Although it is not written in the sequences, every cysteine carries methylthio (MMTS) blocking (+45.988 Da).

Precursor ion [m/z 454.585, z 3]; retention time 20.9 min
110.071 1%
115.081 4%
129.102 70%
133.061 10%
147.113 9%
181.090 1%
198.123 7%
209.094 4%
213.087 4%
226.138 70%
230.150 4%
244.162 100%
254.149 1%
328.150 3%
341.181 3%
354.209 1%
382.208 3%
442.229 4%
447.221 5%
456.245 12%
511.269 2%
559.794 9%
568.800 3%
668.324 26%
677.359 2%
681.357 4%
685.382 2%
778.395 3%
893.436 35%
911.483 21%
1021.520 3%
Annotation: 147.11 y1 | 244.16 y2 | 456.25 y4 | 685.38 y6 | 911.48 y8 | 568.80 y10++ | 226.14 b4++ | 677.36 b6 | 559.79 b10++ | 129.10 y1-H2O | 341.18 y3-H2O | 1021.52 y9-H2O | 511.27 y9-H2O++ | 213.09 int. PD | 230.15 int. TK | 328.15 int. PET | 442.23 int. TKPD | 668.32 int. PETKPD | 681.36 int. PQPETK
Sequence: PKPQPETKPDPK
Posterior probability: 99%
PTMs: none; Formula: C61H100N16O19; Share of listed intensity explained: 82%; Cleavages seen: 6 of 11; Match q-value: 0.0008; Protein: Uncharacterized protein (POCTA_138.1.T0090058, A0A8S1SCR8); Protein positions: 2418-2429; Measured neutral mass: 1360.733 Da; Termini: one end was not made by the enzyme

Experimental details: Protease used: trypsin. Instrument: LTQ Orbitrap Elite.